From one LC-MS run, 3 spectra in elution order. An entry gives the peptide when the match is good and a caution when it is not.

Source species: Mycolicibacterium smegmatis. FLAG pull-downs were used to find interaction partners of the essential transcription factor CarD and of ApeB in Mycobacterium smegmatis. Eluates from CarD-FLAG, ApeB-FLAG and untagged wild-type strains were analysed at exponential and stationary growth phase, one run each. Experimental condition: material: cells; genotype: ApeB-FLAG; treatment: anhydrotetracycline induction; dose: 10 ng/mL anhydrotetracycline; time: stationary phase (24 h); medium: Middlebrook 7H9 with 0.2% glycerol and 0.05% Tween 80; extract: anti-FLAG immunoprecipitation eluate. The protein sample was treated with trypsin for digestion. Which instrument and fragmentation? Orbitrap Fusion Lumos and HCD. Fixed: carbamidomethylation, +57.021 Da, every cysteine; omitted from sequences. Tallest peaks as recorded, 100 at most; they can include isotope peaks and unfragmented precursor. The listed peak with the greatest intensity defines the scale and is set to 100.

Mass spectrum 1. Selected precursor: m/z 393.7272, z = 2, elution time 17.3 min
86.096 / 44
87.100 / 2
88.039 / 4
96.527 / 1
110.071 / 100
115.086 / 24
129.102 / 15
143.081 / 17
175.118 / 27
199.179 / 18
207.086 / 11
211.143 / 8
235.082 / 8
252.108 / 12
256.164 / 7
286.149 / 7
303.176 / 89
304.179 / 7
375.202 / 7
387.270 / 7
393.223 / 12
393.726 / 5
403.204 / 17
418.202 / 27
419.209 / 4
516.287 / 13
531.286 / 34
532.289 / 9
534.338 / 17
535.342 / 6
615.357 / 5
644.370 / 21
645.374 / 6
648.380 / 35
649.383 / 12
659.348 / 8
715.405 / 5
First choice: AALIDQR (confidence 99%)
Peak annotations: 303.176: y2; 86.096: imm L/I; 531.286: y4; 418.202: y3; 175.118: y1; 115.086: a2; 644.370: y5; 143.081: b2; 532.289: y4 13C; 286.149: y2-NH3; 304.179: y2 13C; 256.164: b3; 645.374: y5 13C; 393.726: precursor^2; 715.405: y6; 419.209: y3 13C; 88.039: imm D; 87.100: imm L/I 13C

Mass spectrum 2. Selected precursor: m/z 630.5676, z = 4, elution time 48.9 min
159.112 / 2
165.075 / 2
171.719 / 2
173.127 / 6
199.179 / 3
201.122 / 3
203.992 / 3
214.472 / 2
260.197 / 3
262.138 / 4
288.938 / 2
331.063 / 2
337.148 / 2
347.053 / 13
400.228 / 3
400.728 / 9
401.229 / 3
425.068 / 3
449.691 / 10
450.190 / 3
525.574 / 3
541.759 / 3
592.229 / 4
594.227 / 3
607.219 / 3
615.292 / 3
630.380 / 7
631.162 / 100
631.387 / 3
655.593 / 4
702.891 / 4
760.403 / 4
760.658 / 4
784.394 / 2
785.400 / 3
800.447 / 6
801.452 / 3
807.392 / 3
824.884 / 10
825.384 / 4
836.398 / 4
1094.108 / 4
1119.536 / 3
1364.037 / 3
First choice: RAPSPSWYHFTFNGAPGSILADK (confidence 60%)
Peak annotations: 824.884: b14^2; 400.728: y8^2; 800.447: y8; 262.138: y2; 825.384: b14^2 13C; 541.759: b9^2; 401.229: y8^2 13C; 615.292: b10^2; 801.452: y8 13C

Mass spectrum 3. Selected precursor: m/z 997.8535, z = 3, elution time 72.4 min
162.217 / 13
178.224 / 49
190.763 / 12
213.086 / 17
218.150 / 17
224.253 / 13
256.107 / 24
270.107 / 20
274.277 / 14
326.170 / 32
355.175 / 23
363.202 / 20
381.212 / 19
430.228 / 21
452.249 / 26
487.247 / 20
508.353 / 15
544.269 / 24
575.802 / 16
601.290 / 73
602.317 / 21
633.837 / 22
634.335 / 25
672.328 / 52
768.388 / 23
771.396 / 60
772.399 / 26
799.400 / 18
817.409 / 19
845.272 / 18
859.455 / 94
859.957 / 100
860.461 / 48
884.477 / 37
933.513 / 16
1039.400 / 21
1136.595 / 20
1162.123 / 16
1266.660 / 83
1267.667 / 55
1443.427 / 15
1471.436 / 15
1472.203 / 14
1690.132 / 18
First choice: WSVPLDYLAQTPPSVAPDGLIVAGGGPDAK (confidence 90%)
Peak annotations: 859.957: y19^2 13C; 859.455: y19^2; 1266.660: y14; 601.290: y7; 771.396: y9; 1267.667: y14 13C; 672.328: y8; 860.461: y19^2 13C2; 884.477: y10; 326.170: int. PLD; 452.249: int. PPSVA; 772.399: y9 13C; 634.335: y14^2 13C; 256.107: b2-H2O; 544.269: y6; 355.175: b3-H2O; 633.837: y14^2; 430.228: y4; 602.317: int. PLDYL; 487.247: y5; 270.107: int. PDG; 381.212: int. PPSV; 218.150: y2; 213.086: int. PD